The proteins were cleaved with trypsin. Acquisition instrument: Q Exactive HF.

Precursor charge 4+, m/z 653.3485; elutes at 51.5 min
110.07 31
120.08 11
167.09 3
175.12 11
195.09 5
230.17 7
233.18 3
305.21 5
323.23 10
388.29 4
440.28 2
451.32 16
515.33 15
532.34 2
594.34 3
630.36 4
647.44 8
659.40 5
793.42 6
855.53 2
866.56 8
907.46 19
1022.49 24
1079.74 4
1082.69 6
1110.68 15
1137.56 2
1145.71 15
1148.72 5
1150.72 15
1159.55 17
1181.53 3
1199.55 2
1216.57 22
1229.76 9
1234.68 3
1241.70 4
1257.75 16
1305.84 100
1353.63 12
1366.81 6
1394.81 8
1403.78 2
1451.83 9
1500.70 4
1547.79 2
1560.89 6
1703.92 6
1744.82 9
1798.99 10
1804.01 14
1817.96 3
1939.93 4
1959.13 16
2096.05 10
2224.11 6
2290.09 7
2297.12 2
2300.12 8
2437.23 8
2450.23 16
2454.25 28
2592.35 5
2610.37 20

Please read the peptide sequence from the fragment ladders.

The precursor ion at m/z 653.3485 carries charge 4+, so its neutral mass is 2609.365 Da.

From a start of water plus a proton (19.018), the y ions read from the C-terminal end:
y1 175.12: +156.10 = R
y(n) 515.33: +340.21 = a gap (residues unknown)
y(n) 630.36: +115.03 = D
y(n) 793.42: +163.06 = Y
y(n) 907.46: +114.04 = N
y(n) 1022.49: +115.03 = D
y(n) 1159.55: +137.06 = H
y(n) 1216.57: +57.02 = G
y(n) 1353.63: +137.06 = H
y(n) 1500.70: +147.07 = F
y(n) 1744.82: +244.12 = maybe F + P, or L/I + M; order not shown
MH+ minus the last y ion: 865.55 = maybe E + K(+304.21), after taking off the terminal +304.21; order not shown

b ladder (N-terminus first), start = proton (1.007):
b2 866.56: +865.55 = maybe E + K(+304.21), after taking off the terminal +304.21; order not shown
b4 1110.68: +244.12 = maybe F + P, or L/I + M; order not shown
b5 1257.75: +147.07 = F
b6 1394.81: +137.06 = H
b7 1451.83: +57.02 = G
b9 1703.92: +252.09 = maybe D + H; order not shown
b10 1817.96: +114.04 = N
b12 2096.05: +278.09 = maybe D + Y, or F + M, or M + M(+15.99); order not shown
b13 2224.11: +128.06 = Q
Difference between MH+ less water and the last b ion: 368.25 = a gap (residues unknown)

Joining the ladders at b 2224.11 and y 175.12: 212.15 = maybe L/I + V; order not shown

From these steps alone: [gap 865.55][gap 244.12]FHGHDNYDQ[gap 212.15]R.

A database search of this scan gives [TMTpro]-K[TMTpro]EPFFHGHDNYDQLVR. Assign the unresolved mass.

865.55: [TMTpro]-K[TMTpro]E, 865.552 by calculation
244.12: PF, 244.121 by calculation
212.15: LV, 212.152 by calculation
The peptide's calculated mass is 2609.364 Da.

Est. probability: 0.99
Annotation: 175.12: y1+, 515.33: y4+, 630.36: y5+, 793.42: y6+, 907.46: y7+, 1022.49: y8+, 1159.55: y9+, 1216.57: y10+, 1353.63: y11+, 1500.70: y12+, 1744.82: y14+, 866.56: b2+, 1110.68: b4+, 1257.75: b5+, 1394.81: b6+, 1451.83: b7+, 1703.92: b9+, 1817.96: b10+, 2096.05: b12+, 2224.11: b13+, 1199.55: y10-NH3+, 1082.69: a4+, 1229.76: a5+, 1366.81: a6+, 2610.37: prec+, 110.07: imm. H, 120.08: imm. F, 305.21: intact tag